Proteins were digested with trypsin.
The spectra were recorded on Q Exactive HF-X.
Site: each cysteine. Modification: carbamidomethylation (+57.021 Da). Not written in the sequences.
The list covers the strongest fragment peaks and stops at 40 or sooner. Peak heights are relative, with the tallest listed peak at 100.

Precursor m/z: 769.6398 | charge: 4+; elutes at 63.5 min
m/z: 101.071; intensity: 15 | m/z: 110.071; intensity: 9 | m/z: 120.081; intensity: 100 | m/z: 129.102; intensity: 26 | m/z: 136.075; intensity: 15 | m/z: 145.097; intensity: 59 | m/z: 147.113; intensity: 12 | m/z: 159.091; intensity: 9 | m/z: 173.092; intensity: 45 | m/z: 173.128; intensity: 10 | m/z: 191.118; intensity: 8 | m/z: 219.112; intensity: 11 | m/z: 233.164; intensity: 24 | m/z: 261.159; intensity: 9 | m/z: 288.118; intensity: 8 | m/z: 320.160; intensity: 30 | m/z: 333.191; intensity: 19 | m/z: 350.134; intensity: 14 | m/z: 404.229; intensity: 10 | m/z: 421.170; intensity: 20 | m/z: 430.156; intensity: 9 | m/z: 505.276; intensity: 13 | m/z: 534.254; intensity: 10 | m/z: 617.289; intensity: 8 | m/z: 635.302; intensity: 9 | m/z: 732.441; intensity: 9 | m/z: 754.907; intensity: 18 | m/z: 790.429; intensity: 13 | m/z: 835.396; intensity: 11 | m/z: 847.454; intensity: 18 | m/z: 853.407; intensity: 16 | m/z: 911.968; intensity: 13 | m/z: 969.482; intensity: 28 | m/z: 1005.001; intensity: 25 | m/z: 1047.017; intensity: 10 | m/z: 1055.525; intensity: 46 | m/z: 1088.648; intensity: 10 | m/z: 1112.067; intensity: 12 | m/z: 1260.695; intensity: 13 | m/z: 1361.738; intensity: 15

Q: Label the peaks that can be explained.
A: 147.113: y1, 333.191: y2, 404.229: y3, 505.276: y4, 732.441: y6, 1088.648: y9, 1260.695: y11, 1361.738: y12, 754.907: y13^2, 790.429: y14^2, 911.968: y16^2, 969.482: y17^2, 1005.001: y18^2, 1055.525: y19^2, 1112.067: y20^2, 173.092: b2, 320.160: b3, 635.302: b6, 853.407: b8, 129.102: y1-H2O, 1047.017: y19-NH3^2, 617.289: b6-H2O, 835.396: b8-H2O, 145.097: a2, 191.118: int. AF-CO, 219.112: int. AF, 233.164: int. FI-CO, 261.159: int. FI, 288.118: int. TAD, 350.134: int. SDF, 421.170: int. SDFA, 430.156: int. ADEN, 120.081: imm. F, 159.091: imm. W

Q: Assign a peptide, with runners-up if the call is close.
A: TAFISDFAITADENAFTGDIKDKVTAWK
Estimated confidence: secure, 99%
Lower-ranked matches: none